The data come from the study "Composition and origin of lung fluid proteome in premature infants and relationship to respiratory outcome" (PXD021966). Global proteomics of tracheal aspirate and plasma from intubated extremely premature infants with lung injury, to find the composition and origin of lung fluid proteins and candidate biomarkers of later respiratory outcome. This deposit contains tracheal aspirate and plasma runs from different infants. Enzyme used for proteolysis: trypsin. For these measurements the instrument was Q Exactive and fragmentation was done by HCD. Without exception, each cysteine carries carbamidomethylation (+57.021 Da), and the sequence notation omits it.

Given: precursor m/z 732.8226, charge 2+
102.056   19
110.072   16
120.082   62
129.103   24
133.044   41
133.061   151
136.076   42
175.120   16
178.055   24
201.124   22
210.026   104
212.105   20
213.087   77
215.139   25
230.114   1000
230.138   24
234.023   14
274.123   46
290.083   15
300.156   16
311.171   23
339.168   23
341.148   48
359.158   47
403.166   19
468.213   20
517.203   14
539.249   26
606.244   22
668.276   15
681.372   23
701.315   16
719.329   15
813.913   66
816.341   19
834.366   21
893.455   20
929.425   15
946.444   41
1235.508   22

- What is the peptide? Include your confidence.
  LCMGSGLNLCEPN
ID confidence: 0.99
Could also be: none

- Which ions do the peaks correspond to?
  102.056: imm E; 133.044: imm C(cam); 133.061: y1; 212.105: y2-H2O; 213.087: y2-NH3; 230.114: y2; 274.123: b2; 290.083: internal CE; 341.148: y3-H2O; 359.158: y3; 403.166: internal LCE; 606.244: b6; 701.315: b7-H2O; 719.329: b7; 816.341: b8-NH3; 929.425: b9-NH3; 946.444: b9; 1235.508: b11

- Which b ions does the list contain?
  b2, b6, b7, b9 and b11.

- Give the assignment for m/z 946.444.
  For m/z 946.444, the assignment is b9: the first 9 residues (LCMGSGLNL), charge 1+.

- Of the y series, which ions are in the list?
  y1, y2 and y3.